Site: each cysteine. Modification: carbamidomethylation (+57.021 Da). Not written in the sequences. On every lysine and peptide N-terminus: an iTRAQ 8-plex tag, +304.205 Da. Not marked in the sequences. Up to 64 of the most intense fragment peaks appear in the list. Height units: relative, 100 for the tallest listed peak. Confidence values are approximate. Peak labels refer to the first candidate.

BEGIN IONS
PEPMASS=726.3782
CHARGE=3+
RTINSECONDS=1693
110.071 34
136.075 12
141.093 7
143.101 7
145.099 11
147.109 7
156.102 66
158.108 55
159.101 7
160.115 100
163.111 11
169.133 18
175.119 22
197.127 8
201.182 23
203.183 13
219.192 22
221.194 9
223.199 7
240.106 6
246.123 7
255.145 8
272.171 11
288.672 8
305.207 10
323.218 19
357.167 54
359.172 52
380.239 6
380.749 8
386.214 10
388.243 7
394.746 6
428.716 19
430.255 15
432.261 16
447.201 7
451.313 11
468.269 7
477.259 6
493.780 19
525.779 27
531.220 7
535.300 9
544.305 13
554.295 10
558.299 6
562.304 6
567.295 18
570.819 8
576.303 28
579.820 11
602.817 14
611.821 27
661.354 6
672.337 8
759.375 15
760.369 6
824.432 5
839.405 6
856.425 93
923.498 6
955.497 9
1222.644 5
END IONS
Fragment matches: 175.119 y1 +R; 272.171 y2 +P; 558.299 y5 +TGQ; 672.337 y6 +N; 759.375 y7 +S; 856.425 y8 +P; 428.716 y8 2+; 955.497 y9 +V; 288.672 b2 2+ +RD; 394.746 b4 2+ +VI; 468.269 b5 2+ +M[Oxidation]; 525.779 b6 2+ +D; 576.303 b7 2+ +T; 1222.644 b8 +A; 611.821 b8 2+; 661.354 b9 2+ +V; 255.145 y2-NH3; 839.405 y8-NH3; 567.295 b7-H2O 2+; 602.817 b8-H2O 2+
Top candidate: RDVIM[Oxidation]DTAVPSNTGQPR
Match probability: 99%
Chemical formula: C83[13C]7H153N28[15N]O31S | Monoisotopic mass: 2176.1213 Da | Explained intensity: 31% | Protein match: Putative basement membrane-specific heparan sulfate proteoglycan core protein isoform X11 (C7M84_005268, A0A3R7SUV3) | Location: 517-533 | Organism: Penaeus vannamei | Neutral mass: 2176.113 Da | Cleavage: one end was not made by the enzyme

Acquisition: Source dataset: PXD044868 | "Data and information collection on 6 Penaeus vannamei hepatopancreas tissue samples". The sample comes from Penaeus vannamei. Sample details: material: hepatopancreas; treatment: white spot syndrome virus infection; time: 12 h post infection. Digestion of the proteins employed trypsin. Instrument | Q Exactive HF.